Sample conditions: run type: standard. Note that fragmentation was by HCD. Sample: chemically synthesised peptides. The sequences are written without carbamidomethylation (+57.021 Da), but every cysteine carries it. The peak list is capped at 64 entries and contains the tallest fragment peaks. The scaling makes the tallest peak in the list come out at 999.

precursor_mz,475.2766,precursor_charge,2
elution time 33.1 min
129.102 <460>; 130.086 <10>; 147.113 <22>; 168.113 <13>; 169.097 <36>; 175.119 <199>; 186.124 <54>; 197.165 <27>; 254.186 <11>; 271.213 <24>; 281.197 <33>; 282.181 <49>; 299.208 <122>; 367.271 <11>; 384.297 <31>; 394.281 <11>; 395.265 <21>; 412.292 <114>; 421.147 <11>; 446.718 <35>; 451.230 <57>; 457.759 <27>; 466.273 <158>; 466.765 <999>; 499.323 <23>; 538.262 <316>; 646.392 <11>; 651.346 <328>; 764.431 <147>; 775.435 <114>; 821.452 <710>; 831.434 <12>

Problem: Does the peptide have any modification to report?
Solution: None to report.

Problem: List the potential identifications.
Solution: {"KGILSFER": 0.99}

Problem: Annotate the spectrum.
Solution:
* 175.119 = y1+
* 451.230 = y3+
* 538.262 = y4+
* 651.346 = y5+
* 764.431 = y6+
* 821.452 = y7+
* 186.124 = b2+
* 299.208 = b3+
* 412.292 = b4+
* 499.323 = b5+
* 646.392 = b6+
* 775.435 = b7+
* 168.113 = b2-H2O+
* 169.097 = b2-NH3+
* 281.197 = b3-H2O+
* 282.181 = b3-NH3+
* 394.281 = b4-H2O+
* 395.265 = b4-NH3+
* 271.213 = a3+
* 384.297 = a4+
* 466.273 = prec-H2O++
* 466.765 = prec-NH3++

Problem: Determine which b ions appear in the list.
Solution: b2, b3, b4, b5, b6 and b7.